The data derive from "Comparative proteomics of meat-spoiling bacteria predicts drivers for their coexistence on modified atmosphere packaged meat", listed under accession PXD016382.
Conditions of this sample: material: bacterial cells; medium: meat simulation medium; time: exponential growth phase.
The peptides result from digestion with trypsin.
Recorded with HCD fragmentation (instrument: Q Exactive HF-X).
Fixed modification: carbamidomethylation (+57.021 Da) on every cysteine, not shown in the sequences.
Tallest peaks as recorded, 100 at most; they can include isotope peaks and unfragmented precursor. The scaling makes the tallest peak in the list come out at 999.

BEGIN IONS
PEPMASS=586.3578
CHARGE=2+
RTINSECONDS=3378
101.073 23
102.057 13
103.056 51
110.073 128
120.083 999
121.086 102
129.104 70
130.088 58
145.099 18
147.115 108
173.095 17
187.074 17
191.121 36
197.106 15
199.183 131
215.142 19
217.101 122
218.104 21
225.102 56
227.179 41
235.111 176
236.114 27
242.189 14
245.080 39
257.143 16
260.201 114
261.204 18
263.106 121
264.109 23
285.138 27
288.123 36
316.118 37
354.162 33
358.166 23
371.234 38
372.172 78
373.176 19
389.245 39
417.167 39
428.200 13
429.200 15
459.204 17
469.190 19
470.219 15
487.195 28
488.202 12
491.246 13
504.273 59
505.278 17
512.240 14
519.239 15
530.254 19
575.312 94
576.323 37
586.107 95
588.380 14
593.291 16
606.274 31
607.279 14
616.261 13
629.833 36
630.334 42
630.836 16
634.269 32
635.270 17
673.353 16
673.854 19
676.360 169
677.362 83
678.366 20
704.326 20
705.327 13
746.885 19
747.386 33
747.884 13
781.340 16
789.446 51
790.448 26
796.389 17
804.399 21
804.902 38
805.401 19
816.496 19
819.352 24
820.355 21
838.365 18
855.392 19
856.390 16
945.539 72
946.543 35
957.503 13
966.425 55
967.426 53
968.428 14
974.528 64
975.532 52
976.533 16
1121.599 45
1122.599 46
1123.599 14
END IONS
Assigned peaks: 199.183 -> a2; 147.115 -> y1; 945.539 -> y8; 129.104 -> y1-H2O; 130.088 -> y1-NH3; 227.179 -> b2; 946.543 -> y8+i; 101.073 -> imm. Q; 816.496 -> y7; 588.380 -> y5; 102.057 -> imm. E
Peptide: LIEDILQLSK, probability 0.85
PTMs: none | Molecular formula: C53H94N12O17 | Theoretical neutral mass: 1170.6860 Da | Mass error: +12.8 ppm | Matched intensity: 12% | Backbone bonds with an ion: 4 of 9 | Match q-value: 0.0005 | Source protein: histidine kinase (BTBSAS_70073, A0A1D2LG12) | Residues: 421-430 | Organism: Brochothrix thermosphacta | Precursor neutral mass: 1170.701 Da